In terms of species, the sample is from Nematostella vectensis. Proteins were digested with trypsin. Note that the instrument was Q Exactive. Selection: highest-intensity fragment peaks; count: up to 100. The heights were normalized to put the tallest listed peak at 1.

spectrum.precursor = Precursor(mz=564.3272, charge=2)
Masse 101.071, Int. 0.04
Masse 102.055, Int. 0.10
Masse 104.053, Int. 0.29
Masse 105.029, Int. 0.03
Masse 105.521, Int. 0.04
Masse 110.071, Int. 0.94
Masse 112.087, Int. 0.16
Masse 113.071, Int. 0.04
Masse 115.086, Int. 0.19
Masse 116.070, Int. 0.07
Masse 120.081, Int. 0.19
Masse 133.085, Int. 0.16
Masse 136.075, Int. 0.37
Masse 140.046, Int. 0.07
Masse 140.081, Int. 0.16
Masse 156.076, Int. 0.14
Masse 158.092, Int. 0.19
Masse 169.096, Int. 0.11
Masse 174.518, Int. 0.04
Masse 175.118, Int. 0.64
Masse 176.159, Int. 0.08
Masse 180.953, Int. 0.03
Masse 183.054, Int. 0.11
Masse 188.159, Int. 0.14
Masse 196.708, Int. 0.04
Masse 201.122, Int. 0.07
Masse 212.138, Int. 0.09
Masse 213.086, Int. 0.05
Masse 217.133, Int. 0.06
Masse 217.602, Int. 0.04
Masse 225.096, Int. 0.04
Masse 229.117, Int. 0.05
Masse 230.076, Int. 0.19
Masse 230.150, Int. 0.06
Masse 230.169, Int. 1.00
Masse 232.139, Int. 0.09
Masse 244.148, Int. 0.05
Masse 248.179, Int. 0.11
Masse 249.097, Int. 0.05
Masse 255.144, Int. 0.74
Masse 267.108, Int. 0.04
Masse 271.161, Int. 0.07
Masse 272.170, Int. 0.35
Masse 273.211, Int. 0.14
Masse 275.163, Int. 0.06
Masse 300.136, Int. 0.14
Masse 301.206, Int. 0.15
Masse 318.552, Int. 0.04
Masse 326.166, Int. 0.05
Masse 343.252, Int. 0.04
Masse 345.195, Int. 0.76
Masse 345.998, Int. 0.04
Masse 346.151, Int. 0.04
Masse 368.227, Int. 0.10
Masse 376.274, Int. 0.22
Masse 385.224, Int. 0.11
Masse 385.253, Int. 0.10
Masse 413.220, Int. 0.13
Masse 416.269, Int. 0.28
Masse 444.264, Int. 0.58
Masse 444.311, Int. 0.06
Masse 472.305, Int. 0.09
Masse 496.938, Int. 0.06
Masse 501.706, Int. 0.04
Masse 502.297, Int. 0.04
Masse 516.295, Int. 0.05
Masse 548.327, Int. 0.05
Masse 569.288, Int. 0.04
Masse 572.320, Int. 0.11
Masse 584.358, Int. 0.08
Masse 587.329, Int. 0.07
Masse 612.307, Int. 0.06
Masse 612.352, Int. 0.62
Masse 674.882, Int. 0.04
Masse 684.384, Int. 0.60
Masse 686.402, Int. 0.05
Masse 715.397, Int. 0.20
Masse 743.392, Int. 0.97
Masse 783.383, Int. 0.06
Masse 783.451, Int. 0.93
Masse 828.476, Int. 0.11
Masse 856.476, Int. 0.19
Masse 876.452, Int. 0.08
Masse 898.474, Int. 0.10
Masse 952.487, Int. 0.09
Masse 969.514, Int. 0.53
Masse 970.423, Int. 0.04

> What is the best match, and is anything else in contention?
(+229.16)-DVPAMLPR (99%)

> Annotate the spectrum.
tag ion 230.169
b5+ 743.392
y7+ 783.451
b1+ 345.195
y2-NH3+ 255.144
y1+ 175.118
b4+ 612.352
y6+ 684.384
b2+ 444.264
y2+ 272.170
immonium M 104.053
a2+ 416.269
a5+ 715.397
b6+ 856.476
y1-NH3+ 158.092
immonium R-NH3 112.087
int(PAM) 300.136
int(PAML) 413.220
int(PA) 169.096
a6+ 828.476
y3-NH3+ 368.227
y3+ 385.253
a4+ 584.358
y5+ 587.329
y4+ 516.295

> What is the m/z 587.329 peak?
The signal at m/z 587.329 is annotated y5+: the last 5 residues (AMLPR), charge 1+.